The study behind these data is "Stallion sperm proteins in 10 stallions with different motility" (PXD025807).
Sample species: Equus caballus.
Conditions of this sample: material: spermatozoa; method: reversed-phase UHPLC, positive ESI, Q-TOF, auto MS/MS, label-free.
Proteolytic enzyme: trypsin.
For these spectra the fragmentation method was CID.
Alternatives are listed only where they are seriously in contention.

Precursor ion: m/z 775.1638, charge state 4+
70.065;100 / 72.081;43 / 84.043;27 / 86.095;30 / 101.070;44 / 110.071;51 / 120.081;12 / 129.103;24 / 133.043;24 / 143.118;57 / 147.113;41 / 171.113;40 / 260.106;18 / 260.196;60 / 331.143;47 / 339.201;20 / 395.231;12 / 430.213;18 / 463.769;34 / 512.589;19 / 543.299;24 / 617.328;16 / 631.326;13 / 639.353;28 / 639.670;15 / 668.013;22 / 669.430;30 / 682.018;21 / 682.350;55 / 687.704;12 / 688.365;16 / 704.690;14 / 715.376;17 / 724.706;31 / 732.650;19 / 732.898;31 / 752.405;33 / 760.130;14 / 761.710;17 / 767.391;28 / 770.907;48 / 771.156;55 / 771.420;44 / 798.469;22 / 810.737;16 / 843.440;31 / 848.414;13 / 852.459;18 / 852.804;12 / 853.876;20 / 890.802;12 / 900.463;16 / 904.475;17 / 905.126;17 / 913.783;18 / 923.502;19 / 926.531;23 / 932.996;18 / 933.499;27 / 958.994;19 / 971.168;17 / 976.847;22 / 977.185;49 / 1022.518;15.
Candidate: AVC[Carbamidomethyl]VLKGDGPVHGVIHFEQQQEGGPVVLK [very high]
Modifications: carbamidomethylation on C3 | Chemical formula: C138H221N39O40S | Monoisotopic mass: 3096.6179 Da | Explained intensity: 69% | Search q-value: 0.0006 | Source protein: Superoxide dismutase [Cu-Zn] (SOD1, P00443) | Residues: 5-33 | Taxon: Equus caballus | Neutral mass: 3096.626 Da | Stretches of unproven order: A1-V2, K6-D8, P10-V11, V14-Q19, P25-V26
Peaks accounted for:
mz,ion
70.065,imm. P
260.196,y2
143.118,a2
771.156,prec-NH3++++ 13C
110.071,imm. H
770.907,prec-NH3++++
331.143,b3
101.070,imm. Q
72.081,imm. V
147.113,y1
171.113,b2
463.769,y9++
752.405,y21+++
724.706,b20+++
843.440,b8
669.430,y7
86.095,imm. L/I
767.391,b21+++
84.043,imm. E-H2O
933.499,y17++ 13C
543.299,b5
129.103,y1-H2O
133.043,imm. C(cam)
926.531,y9
798.469,y8
668.013,y18+++
682.018,b19+++
913.783,b26+++
430.213,b4
260.106,int VC[Carbamidomethyl]
852.459,y24+++
932.996,y17++
904.475,y16++
900.463,b9
617.328,b12++
1022.518,b19++
848.414,b24+++
120.081,imm. F